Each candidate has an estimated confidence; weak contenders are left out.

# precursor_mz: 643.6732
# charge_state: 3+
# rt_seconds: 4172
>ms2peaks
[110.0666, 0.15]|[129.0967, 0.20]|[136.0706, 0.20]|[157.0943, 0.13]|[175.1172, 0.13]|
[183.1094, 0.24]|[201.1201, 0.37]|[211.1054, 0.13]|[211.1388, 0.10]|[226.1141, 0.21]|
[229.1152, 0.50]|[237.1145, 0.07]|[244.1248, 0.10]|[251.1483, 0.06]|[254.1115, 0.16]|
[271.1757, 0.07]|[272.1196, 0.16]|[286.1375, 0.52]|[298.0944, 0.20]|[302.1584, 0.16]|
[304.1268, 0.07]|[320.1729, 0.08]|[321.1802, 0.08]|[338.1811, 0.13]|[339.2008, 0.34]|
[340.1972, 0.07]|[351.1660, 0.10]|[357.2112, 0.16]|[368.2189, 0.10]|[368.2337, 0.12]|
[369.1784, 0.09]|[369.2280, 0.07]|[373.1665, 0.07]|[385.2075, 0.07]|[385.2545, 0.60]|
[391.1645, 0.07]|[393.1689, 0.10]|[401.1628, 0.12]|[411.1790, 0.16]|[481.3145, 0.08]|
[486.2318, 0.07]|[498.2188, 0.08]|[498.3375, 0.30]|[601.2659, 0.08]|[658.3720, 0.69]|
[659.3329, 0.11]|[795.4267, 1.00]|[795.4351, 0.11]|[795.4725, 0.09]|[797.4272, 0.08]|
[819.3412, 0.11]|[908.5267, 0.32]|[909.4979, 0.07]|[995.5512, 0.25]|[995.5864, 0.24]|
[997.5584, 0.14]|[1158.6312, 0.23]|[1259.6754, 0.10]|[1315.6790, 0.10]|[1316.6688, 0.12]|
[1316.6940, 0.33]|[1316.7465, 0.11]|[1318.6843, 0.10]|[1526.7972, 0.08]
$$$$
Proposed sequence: LDGVEVGTYSLHC[Carbamidomethyl]LPLR
Match confidence: confident, 99%
Calculated mass: 1927.9826 Da
Precursor mass error: +7.9 ppm
Intensity explained: 58%
Taxon: Arabidopsis thaliana
Precursor neutral mass: 1927.998 Da
Stretches of unproven order: L1-D2, E5-V6, P15-L16
Ions assigned:
y6 795.4267
y5 658.3720
y3 385.2545
b3 286.1375
b2 229.1152
a2 201.1201
y7 908.5267
y4 498.3375
y8 995.5512
y9 1158.6312
int. HC[Carbamidomethyl] 298.0944
a4 357.2112
int. LHC[Carbamidomethyl] 411.1790
int. SLH 338.1811
b2-H2O 211.1054
y1 175.1172
y11 1316.6688
y3-NH3 368.2337
int. DGVE 401.1628
y10 1259.6754
int. SLH-H2O 320.1729
y4-NH3 481.3145
y13-H2O 1526.7972
y5-NH3²⁺ 321.1802
y2-NH3 271.1757
b4 385.2075
int. LH 251.1483

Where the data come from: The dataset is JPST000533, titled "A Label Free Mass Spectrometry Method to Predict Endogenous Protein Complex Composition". The sample was obtained from Arabidopsis thaliana. Proteolysis was carried out with trypsin.